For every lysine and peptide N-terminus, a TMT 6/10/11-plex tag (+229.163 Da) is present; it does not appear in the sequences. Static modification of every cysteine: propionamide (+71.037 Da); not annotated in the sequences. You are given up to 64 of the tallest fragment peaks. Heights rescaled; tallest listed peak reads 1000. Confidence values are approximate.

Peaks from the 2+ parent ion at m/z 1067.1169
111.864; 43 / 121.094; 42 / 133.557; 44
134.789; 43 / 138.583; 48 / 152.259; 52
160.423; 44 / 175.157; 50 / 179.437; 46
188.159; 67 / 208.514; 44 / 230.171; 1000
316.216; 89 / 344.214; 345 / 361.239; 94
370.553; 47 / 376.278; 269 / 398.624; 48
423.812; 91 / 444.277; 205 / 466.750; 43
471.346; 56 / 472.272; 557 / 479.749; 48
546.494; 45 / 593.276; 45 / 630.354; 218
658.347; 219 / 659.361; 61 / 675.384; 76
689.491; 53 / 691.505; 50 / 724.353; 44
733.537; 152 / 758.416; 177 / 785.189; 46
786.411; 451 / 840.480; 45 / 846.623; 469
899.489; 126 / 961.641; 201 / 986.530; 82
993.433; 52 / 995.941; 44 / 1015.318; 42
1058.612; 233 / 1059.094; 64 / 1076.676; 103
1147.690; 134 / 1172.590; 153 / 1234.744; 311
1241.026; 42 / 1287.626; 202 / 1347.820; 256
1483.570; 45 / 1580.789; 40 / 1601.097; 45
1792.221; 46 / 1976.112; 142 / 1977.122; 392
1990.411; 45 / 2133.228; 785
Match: NQWQLSADDLKK (prob. 0.99)
Precursor error: -0.3 ppm
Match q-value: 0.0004
Protein match: 2',3'-cyclic-nucleotide 3'-phosphodiesterase (Cnp, P16330)
Protein positions: 164-175
Neutral mass: 2132.219 Da
Order taken from the database: none
Fragment assignments: 230.171: tag ion, 316.216: a1, 344.214: b1, 376.278: y1, 444.277: a2, 472.272: b2, 630.354: a3, 658.347: b3, 733.537: y2, 758.416: a4, 786.411: b4, 846.623: y3, 899.489: b5, 961.641: y4, 986.530: b6, 1058.612: prec-NH3^2, 1076.676: y5, 1147.690: y6, 1172.590: b8, 1234.744: y7, 1287.626: b9, 1347.820: y8, 2133.228: prec

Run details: Sample from Mus musculus. Sample details: material: brain myelin; mixed conditions: wild type and FA2H knockout at 6, 13 and 17 months. Proteins were cut into peptides with trypsin. Data acquired on LTQ Orbitrap Velos. Note that fragments of known charge are reported as if singly charged.